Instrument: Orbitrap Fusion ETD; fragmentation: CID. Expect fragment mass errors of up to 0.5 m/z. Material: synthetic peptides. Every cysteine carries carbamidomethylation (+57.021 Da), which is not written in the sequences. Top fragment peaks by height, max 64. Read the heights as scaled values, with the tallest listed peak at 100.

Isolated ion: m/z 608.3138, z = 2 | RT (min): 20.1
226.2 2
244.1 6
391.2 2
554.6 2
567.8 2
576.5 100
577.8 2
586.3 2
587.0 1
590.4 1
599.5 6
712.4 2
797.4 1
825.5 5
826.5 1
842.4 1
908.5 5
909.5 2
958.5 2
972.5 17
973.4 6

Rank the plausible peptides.
TRYYQIM[Oxidation]PK 0.99

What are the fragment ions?
244.1 (y2); 712.4 (b5); 825.5 (b6); 972.5 (b7); 226.2 (y2-18); 599.5 (precursor-18(2+)); 826.5 (b6 iso1); 973.4 (b7 iso1)

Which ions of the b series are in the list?
b5, b6 and b7.

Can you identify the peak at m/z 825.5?
The ion observed at m/z 825.5 is b6. It represents the first 6 residues (TRYYQI), charge 1+.